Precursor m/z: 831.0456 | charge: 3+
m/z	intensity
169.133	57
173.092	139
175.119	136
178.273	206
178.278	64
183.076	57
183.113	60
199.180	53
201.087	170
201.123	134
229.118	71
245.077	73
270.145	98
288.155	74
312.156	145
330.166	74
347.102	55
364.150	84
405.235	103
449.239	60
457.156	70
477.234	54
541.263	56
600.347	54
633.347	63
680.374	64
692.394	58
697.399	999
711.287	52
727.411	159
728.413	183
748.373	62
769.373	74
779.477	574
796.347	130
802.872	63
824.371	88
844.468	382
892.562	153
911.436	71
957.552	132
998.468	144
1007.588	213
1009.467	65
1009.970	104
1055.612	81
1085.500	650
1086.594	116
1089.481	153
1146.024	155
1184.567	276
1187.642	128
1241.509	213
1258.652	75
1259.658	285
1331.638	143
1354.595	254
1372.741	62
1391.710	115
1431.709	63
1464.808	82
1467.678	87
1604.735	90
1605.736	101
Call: (ac)-SALC(cam)GEQVHILGC(cam)EVSEEEFR (prob. 35%); another sequence or form (prob. 65%)
Precursor neutral mass: 2490.115 Da
Peaks accounted for: y1 at 175.119, y6 at 796.347, y10 at 1241.509, y11 at 1354.595, y13 at 1604.735, y13(2+) at 802.872, y17(2+) at 1009.467, y18(2+) at 1089.481, y19(2+) at 1146.024, b2 at 201.087, b13 at 1467.678, b2-H2O at 183.076, a2 at 173.092, y17(2+)+i at 1009.970, y13+i at 1605.736

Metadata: Digestion of the proteins employed trypsin. Recorded on Orbitrap Fusion Lumos.